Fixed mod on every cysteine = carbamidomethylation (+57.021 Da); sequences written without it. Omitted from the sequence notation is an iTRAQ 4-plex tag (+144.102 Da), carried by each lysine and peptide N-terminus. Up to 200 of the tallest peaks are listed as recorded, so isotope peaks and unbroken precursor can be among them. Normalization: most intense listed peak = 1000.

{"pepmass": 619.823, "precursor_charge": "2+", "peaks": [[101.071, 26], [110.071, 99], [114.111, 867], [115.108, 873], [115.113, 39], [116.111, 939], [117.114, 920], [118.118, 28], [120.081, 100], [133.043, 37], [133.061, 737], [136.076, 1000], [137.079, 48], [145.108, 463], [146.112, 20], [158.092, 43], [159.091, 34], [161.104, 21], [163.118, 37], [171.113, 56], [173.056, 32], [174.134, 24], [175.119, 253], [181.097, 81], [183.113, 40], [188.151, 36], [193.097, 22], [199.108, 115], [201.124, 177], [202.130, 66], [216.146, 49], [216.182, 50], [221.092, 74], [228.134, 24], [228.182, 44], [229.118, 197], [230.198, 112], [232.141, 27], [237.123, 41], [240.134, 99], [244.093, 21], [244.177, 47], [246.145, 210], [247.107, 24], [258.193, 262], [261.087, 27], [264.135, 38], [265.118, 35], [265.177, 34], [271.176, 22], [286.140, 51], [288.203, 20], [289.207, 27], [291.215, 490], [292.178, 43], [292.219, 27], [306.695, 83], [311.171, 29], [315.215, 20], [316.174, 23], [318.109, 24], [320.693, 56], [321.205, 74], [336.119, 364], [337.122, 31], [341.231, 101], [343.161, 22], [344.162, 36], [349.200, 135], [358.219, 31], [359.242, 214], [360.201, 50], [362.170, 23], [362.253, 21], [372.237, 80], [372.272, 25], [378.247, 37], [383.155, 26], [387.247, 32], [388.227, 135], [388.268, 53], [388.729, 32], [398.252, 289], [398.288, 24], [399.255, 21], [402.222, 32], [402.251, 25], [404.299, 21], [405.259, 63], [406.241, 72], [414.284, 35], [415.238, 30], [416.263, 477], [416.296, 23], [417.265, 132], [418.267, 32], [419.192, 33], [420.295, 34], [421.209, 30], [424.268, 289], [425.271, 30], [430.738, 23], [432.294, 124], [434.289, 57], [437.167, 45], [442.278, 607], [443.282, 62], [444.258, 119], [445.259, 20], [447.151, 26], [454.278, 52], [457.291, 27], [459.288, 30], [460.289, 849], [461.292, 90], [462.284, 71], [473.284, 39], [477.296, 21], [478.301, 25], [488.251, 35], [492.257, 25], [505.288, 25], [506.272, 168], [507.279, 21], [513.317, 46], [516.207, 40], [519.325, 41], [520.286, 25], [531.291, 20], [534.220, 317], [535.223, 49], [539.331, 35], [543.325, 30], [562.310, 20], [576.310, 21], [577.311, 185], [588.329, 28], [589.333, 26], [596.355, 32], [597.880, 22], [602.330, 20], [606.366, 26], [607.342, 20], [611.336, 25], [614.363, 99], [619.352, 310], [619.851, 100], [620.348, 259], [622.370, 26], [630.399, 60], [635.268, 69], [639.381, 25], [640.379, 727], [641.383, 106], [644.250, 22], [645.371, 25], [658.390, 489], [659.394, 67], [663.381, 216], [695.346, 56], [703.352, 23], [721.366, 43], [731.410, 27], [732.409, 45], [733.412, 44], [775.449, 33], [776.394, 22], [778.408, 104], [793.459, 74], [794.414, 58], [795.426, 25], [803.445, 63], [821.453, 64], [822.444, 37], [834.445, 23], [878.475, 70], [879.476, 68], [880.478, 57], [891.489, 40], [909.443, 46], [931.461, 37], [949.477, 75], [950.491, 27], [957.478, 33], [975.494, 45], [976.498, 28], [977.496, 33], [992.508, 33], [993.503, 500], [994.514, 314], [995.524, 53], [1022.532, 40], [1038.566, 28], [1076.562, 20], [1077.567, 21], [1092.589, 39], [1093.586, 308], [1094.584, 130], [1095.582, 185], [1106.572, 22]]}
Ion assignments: immonium Y (136.076); reporter (116.111); reporter (117.114); reporter (115.108); reporter (114.111); b3 (460.289); y1 (133.061); b5-H2O (640.379); b3-H2O (442.278); b8 (993.503); b5 (658.390); intact tag (145.108); int YGD (336.119); int PTYGD (534.220); b8 iso1 (994.514); b1 (258.193); b2 (359.242); y2 (246.145); y2-NH3 (229.118); a3 (432.294); int TP (199.108); a1 (230.198); b5-H2O iso1 (641.383); b2-H2O (341.231); b3 iso1 (461.292); int TP-H2O (181.097); int YG (221.092); a6 (793.459); b7 (878.475); b7 iso1 (879.476); b5 iso1 (659.394); b6 (821.453); b6-H2O (803.445); b3-H2O iso1 (443.282); a5 (630.399); b7 iso2 (880.478); int TP-CO (171.113); b8 iso2 (995.524); int GDL (286.140); int PTYGD iso1 (535.223); immonium Y iso1 (137.079); int TYGD (437.167); b8-H2O (975.494); int TY-CO (237.123); reporter (115.113); int PTY-H2O (344.162); int TY (265.118); b4-H2O (539.331); b8-H2O iso2 (977.496); int PTYG (419.192); int GD (173.056); int YGD iso1 (337.122); reporter iso1 (118.118); b8-H2O iso1 (976.498); y2-H2O (228.134); int TY-H2O (247.107); int PTY (362.170); y3-H2O (343.161); int YG-CO (193.097); intact tag iso1 (146.112)
Best hit: LTTPTYGDLN
Confidence: firm, 99%
Mods: only the fixed ones
Intensity explained: 60%
Measured neutral mass: 1237.631 Da
Peptide ends: one end was not made by the enzyme
Residues the ladder does not order: P4-T5

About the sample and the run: Organism(s): Mus musculus. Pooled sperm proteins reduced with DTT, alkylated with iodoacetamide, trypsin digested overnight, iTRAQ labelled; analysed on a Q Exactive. Experimental condition: material: sperm; itraq mix: Cmtm4 knockout and wild type. The proteins underwent trypsin digestion. The mass spectrometer used for acquisition was Q Exactive.